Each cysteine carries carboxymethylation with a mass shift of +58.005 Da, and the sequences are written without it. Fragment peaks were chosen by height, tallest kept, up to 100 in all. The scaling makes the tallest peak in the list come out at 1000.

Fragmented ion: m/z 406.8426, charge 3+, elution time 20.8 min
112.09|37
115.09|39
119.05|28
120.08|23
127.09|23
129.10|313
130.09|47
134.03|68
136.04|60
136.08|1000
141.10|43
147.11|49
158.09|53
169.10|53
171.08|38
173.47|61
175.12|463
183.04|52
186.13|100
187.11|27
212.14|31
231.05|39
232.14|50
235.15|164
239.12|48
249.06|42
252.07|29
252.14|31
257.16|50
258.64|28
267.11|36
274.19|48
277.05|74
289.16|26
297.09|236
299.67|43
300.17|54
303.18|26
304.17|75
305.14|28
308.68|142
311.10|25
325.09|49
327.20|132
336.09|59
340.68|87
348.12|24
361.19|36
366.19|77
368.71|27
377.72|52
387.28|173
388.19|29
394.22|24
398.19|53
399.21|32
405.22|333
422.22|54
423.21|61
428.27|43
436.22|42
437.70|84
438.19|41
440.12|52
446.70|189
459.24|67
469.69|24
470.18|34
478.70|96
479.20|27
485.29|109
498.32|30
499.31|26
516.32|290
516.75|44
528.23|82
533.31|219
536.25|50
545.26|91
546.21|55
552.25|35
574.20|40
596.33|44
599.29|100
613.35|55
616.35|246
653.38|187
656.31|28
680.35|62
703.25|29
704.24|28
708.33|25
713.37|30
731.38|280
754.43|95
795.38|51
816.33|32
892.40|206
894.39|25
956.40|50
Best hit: VYCDM(+15.99)KTER (99%)
Order taken from the database: V1-Y2
Explained peaks:
m/z 112.09: Imm-R-NH3
m/z 136.08: Imm-Y
m/z 158.09: y1-NH3
m/z 175.12: y1
m/z 235.15: a2
m/z 258.64: y4-NH3^2+
m/z 304.17: y2
m/z 308.68: y5-CH4SO^2+
m/z 340.68: y5^2+
m/z 366.19: y6-CH4SO^2+
m/z 388.19: y3-NH3
m/z 398.19: y6^2+
m/z 405.22: y3
m/z 440.12: internal YCD
m/z 446.70: y7-CH4SO^2+
m/z 469.69: y7-H2O^2+
m/z 470.18: y7-NH3^2+
m/z 478.70: y7^2+
m/z 533.31: y4
m/z 616.35: y5-CH4SO
m/z 680.35: y5
m/z 731.38: y6-CH4SO
m/z 795.38: y6
m/z 892.40: y7-CH4SO
m/z 956.40: y7

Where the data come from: The sample was sourced from Sus scrofa. Sample conditions: material: small intestinal submucosa; treatment: decellularized (commercial). The protein sample was treated with trypsin for digestion. Acquired on Orbitrap Fusion.